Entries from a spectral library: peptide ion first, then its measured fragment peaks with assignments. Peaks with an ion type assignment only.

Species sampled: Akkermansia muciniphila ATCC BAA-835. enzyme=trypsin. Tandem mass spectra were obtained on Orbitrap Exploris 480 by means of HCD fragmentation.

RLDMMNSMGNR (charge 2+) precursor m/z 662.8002
104.05 4 imm. M
112.09 6 imm. R-17
157.11 6 y1-18
158.09 5 y1-17
175.12 26 y1
270.19 3 b2
272.14 4 y2-17
329.16 4 y3-17
368.19 4 b3-17
385.22 30 b3
516.26 3 b4
647.30 5 b5
653.79 15 precursor-18^2+
654.29 100 precursor-17^2+
678.30 3 y6
761.34 6 b6
809.34 5 y7
848.38 8 b7
940.38 36 y8
951.42 5 a8
979.41 8 b8
1036.44 5 b9
1055.41 11 y9
1122.49 3 a10
1150.48 9 b10
1168.49 15 y10
Confidence in the match: 99%

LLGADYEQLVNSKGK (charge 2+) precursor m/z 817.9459
129.10 21 y1-18
136.08 12 imm. Y
199.18 100 a2
204.13 29 y2
227.18 42 b2
244.09 11 int(GAD)
284.20 40 b3
332.23 12 y3
357.18 15 int(LGAD)
419.26 23 y4
470.26 15 b5
516.28 8 y5-17
533.30 58 y5
536.20 9 int(DYEQ)
583.31 9 y10^2+
632.37 43 y6
640.83 10 y11^2+
676.35 10 y12^2+
704.86 50 y13^2+
705.36 51 y13^2+ 13C
745.46 32 y7
761.40 28 y14^2+
761.90 34 y14^2+ 13C
809.43 11 precursor-17^2+
856.49 15 y8-17
873.52 33 y8
890.43 11 b8
985.53 8 y9-17
1002.56 43 y9
1165.62 34 y10
1280.65 35 y11
1391.69 8 y13-17
1408.71 59 y13
Confidence in the match: 99%